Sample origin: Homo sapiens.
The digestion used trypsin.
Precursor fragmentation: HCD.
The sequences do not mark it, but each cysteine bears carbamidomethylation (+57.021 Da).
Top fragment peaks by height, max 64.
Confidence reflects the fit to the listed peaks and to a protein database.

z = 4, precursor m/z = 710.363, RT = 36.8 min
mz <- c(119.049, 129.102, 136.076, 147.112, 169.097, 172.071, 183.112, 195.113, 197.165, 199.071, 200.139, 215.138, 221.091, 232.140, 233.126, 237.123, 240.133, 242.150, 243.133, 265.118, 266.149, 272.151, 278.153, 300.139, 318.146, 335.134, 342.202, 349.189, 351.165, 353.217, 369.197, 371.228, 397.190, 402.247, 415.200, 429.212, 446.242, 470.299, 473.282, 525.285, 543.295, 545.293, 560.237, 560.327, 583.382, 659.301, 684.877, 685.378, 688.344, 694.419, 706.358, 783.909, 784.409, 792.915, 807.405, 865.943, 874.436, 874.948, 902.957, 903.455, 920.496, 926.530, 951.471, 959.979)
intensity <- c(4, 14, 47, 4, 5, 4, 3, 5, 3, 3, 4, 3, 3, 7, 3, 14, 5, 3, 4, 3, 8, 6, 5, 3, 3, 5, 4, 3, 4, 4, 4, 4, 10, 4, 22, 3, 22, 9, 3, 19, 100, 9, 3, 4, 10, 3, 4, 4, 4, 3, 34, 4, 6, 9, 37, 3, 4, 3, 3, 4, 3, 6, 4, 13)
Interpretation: KLEVLQSQKGQESEYGNITYPPAMK (0.99)
Chemical formula: C125H200N32O41S
Intensity explained: 78%
Protein match: Tyrosine-protein phosphatase non-receptor type 6 (PTPN6, P29350)
Taxon: Homo sapiens
Neutral mass: 2837.423 Da
Order not shown by the fragments: K1-E3, Q6-Q8, K9-E12, S13-E14, Y15-G16
Fragment assignments:
147.112 → y1
278.153 → y2
349.189 → y3
446.242 → y4
543.295 → y5
272.151 → y5++
706.358 → y6
807.405 → y7
920.496 → y8
371.228 → b3
470.299 → b4
583.382 → b5
926.530 → b8
684.877 → b12++
792.915 → b14++
902.957 → b16++
959.979 → b17++
129.102 → y1-H2O
429.212 → y4-NH3
903.455 → y8-NH3
353.217 → b3-H2O
694.419 → b6-NH3
783.909 → b14-H2O++
951.471 → b17-NH3++
169.097 → internal PA
172.071 → internal GN
195.113 → internal PP
215.138 → internal IT
221.091 → internal YG
237.123 → internal TY-CO
242.150 → internal LQ
243.133 → internal LE
265.118 → internal TY
266.149 → internal PPA
300.139 → internal PAM
335.134 → internal YGN
342.202 → internal LEV
397.190 → internal PPAM
136.076 → immonium Y
685.378 → b12++ isotope
784.409 → b14-H2O++ isotope